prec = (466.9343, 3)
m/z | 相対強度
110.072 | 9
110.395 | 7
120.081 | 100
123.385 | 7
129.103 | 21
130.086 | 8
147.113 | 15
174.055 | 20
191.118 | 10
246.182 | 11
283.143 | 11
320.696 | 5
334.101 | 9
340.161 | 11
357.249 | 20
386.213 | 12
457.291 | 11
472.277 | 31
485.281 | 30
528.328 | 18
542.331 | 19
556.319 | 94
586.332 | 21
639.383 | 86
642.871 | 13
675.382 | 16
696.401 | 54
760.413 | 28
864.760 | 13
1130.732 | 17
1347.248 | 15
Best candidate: SRAAVAFGPGQPLK (prob. 99%)
PTMs: none
Bond coverage: 8 of 13
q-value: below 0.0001
Marked peaks: immonium F 120.081, y1-H2O 129.103, y1-NH3 130.086, y1 147.113, internal-GPGQ 340.161, y3 357.249, b4 386.213, a5 457.291, b5 485.281, a6 528.328, y5 542.331, b6 556.319, y6 639.383, y7 696.401, b8 760.413

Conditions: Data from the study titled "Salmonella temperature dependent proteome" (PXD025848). Sample species: Salmonella enterica subsp. enterica serovar Typhimurium str. 14028S. Late-log cells lysed in 9.3 M urea; DTT reduction, iodoacetamide alkylation, LysC/trypsin digestion; nano-LC on PepMap C18 (50 cm, 180 min gradient) with Q Exactive Plus, data-dependent MS/MS, label-free quantification. Recorded for this sample: strain: 14028s (NCTC 12023); genotype: wild type; material: whole cell lysate; treatment: growth temperature 20 °C; medium: LB medium. Protein digestion was performed with trypsin.